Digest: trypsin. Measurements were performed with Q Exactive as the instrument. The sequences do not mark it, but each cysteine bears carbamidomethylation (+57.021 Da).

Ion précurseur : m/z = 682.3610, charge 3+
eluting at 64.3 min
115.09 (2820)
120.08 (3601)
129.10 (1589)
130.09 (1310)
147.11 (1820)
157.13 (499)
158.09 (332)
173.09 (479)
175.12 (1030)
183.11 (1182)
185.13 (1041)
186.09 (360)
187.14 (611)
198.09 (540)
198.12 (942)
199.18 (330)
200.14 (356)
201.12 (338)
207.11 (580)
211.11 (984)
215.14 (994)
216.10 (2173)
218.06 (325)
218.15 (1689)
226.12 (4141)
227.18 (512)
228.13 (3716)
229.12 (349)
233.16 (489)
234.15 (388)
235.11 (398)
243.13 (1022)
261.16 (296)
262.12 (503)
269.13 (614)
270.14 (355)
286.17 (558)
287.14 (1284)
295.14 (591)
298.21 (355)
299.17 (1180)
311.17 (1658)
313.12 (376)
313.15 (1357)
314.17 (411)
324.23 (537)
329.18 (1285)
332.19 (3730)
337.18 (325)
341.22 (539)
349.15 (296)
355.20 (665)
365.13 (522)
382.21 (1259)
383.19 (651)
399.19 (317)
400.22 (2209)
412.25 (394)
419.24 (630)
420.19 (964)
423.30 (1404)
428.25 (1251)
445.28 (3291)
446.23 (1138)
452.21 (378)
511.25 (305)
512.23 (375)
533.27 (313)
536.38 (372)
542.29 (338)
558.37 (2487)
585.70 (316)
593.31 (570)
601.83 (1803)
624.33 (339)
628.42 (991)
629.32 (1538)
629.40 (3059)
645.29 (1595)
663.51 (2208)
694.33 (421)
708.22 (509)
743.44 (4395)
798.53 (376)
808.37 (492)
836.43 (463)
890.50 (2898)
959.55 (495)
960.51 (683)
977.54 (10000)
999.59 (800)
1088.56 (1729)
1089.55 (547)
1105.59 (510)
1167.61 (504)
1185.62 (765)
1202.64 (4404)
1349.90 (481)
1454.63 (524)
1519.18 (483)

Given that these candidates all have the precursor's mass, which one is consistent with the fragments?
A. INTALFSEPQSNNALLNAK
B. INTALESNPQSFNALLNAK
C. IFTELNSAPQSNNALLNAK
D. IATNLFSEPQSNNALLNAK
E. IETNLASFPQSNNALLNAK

Result: B, INTALESNPQSFNALLNAK. Matched b and y ion counts: 10 for A, 15 for B, 8 for C, 10 for D and 8 for E.

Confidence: 99%
Marked peaks: [(120.08, "imm F"), (129.10, "y_1-H2O"), (130.09, "y_1-NH3"), (147.11, "y_1"), (157.13, "internal-AL-CO"), (158.09, "internal-NA-CO"), (173.09, "internal-TA"), (185.13, "internal-AL"), (186.09, "internal-NA"), (198.09, "internal-NT-H2O"), (198.12, "internal-PQ-CO"), (199.18, "internal-LL-CO"), (200.14, "a_2"), (201.12, "y_2-NH3"), (207.11, "internal-SF-CO"), (211.11, "b_2-NH3"), (215.14, "internal-LE-CO"), (216.10, "internal-NT"), (218.15, "y_2"), (226.12, "internal-PQ"), (227.18, "internal-LL"), (228.13, "b_2"), (235.11, "internal-SF"), (243.13, "internal-LE"), (262.12, "internal-FN"), (269.13, "internal-NTA-H2O"), (286.17, "internal-TAL"), (287.14, "internal-NTA"), (295.14, "internal-PQS-H2O"), (298.21, "internal-ALL"), (299.17, "internal-NAL"), (311.17, "b_3-H2O"), (313.15, "internal-PQS"), (314.17, "internal-ALE"), (329.18, "b_3"), (332.19, "y_3"), (341.22, "internal-LLN"), (382.21, "b_4-H2O"), (383.19, "b_4-NH3"), (400.22, "b_4"), (412.25, "internal-NALL"), (420.19, "internal-SFNA"), (428.25, "y_4-NH3"), (445.28, "y_4"), (558.37, "y_5"), (593.31, "y_11-NH3++"), (601.83, "y_11++"), (624.33, "b_6-H2O"), (629.40, "y_6"), (645.29, "internal-PQSFNA"), (743.44, "y_7"), (890.50, "y_8"), (960.51, "y_9-NH3"), (977.54, "y_9"), (1088.56, "y_10-NH3"), (1105.59, "y_10"), (1185.62, "y_11-NH3"), (1202.64, "y_11")]